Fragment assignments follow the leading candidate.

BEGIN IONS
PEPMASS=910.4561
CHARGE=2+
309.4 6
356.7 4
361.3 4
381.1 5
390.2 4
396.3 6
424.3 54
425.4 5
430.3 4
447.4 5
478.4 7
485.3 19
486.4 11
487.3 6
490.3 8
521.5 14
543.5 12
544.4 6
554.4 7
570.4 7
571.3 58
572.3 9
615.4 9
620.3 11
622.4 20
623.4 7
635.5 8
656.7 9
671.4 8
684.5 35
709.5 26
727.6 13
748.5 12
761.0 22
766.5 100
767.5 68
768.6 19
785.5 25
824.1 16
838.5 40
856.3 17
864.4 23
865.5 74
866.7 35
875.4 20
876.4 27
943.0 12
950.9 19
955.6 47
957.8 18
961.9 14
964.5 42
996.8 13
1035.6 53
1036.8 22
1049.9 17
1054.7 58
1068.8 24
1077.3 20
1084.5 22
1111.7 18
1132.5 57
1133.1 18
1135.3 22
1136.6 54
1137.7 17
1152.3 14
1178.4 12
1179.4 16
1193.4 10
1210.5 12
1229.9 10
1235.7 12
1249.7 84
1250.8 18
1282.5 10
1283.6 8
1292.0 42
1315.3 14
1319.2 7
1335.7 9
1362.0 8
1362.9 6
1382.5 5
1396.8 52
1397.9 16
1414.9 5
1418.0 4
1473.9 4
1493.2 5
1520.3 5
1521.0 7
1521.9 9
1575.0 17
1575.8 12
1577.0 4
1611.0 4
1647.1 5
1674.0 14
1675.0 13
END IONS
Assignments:
361.3 y3
521.5 y4
622.4 y5
709.5 y6
766.5 y7
865.5 y8
964.5 y9
1035.6 y10
1136.6 y11
1249.7 y12
1396.8 y13
824.1 y15++
424.3 b3
571.3 b4
684.5 b5
785.5 b6
955.6 b8
478.4 b8++
1054.7 b9
1111.7 b10
1674.0 b15
748.5 y7-H2O
838.5 b7-H2O
396.3 a3
543.5 a4
425.4 b3 13C
572.3 b4 13C
623.4 y5 13C
866.7 y8 13C
1137.7 y11 13C
1250.8 y12 13C
1397.9 y13 13C
1675.0 b15 13C
Peptide: [Delta:H(2)C(2)]-M[Oxidation]LHFLTAVVGSTC[Carbamidomethyl]DVK 90%
Modifications: an acetaldehyde adduct on the N-terminus, oxidation on M1 and carbamidomethylation on C13 | Calculated mass: 1818.9008 Da | Explained intensity: 54% | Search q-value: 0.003 | Protein's organism: Homo sapiens | Measured neutral mass: 1818.898 Da

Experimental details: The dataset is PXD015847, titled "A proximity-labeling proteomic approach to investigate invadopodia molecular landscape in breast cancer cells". This one is from Homo sapiens. Sample conditions: strain: MDA-MB-231; material: cells; extract: avidin pulldown of biotinylated proteins. Proteins were proteolysed with trypsin. Spectrometer: LTQ Orbitrap Velos. MS2 resolution: low (0.5 m/z tolerance).